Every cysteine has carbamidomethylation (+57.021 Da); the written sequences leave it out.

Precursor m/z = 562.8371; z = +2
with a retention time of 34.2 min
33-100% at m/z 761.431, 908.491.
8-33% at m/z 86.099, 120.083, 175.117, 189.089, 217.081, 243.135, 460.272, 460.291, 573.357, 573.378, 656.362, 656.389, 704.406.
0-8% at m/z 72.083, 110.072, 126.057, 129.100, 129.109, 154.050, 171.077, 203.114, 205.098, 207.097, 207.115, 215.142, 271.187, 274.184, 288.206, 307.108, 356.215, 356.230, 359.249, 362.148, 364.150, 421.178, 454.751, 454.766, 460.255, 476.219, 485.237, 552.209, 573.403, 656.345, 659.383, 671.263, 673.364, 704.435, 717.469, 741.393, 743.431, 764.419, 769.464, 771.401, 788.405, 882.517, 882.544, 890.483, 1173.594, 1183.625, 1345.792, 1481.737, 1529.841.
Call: LELLPAVDVR
Match confidence: highly likely
Modifications: none | Elemental formula: C51H89N13O15 | Share of listed intensity explained: 12% | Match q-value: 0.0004 | Source protein: Phosphoribosyl isomerase A (priA, A0A2U8NTX2) | Location: 4-13 | Species: Streptomyces globisporus | Residues the ladder does not order: L1-E2, P5-D8
Fragment ions: 86.099 (L/I immonium), 243.135 (b2), 656.362 (y6), 175.117 (y1), 882.544 (y8), 215.142 (a2), 356.215 (b3), 769.464 (y7), 274.184 (y2), 72.083 (V immonium)
Looks chimeric with: SEFGMLTALR, 2+, precursor 562.79. Ions: 217.081 (b2), 364.150 (b3), 552.209 (b5), 704.406 (y6), 761.431 (y7), 908.491 (y8)

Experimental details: The sample derives from Streptomyces globisporus. Enzyme used for proteolysis: trypsin. Measurements were performed with TripleTOF 5600 as the instrument.